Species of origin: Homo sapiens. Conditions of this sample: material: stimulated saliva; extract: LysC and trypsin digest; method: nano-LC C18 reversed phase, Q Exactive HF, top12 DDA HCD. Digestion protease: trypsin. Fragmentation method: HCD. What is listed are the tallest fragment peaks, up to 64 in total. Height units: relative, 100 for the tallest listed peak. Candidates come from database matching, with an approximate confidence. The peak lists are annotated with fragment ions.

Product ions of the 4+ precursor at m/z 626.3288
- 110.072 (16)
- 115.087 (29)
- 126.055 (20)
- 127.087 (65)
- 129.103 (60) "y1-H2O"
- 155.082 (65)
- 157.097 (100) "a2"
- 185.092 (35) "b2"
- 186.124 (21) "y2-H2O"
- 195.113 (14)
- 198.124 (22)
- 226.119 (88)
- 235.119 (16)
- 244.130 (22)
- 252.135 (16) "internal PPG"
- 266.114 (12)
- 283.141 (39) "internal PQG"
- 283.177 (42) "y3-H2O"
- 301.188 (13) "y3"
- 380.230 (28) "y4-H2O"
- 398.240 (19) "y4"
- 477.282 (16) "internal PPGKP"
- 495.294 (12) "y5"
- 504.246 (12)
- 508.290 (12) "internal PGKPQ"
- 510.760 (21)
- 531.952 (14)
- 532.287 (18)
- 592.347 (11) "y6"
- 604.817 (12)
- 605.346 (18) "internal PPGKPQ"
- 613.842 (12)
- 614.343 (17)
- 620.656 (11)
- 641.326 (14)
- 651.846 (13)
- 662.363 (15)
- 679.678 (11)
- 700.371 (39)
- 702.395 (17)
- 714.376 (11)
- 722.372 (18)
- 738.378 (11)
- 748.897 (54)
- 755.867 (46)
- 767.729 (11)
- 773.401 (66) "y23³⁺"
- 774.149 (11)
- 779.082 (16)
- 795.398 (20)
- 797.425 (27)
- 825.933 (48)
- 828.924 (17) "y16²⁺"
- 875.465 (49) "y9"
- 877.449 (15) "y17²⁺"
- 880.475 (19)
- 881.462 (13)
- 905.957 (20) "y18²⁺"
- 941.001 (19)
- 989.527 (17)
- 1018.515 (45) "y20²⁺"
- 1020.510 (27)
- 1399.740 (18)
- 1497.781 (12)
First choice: SPPGKPQGPPQQEGNKPQ[+0.9840]GPPPPGK, 75%; alternatively SPPGKPQGPPQQ[+0.9840]EGNKPQGPPPPGK, 5%; alternatively SPPGKPQGPPQ[+0.9840]QEGNKPQGPPPPGK, 5%
From protein: Basic salivary proline-rich protein 4 (PRB4, P10163) | Position in protein: 241-265 | Precursor neutral mass: 2501.286 Da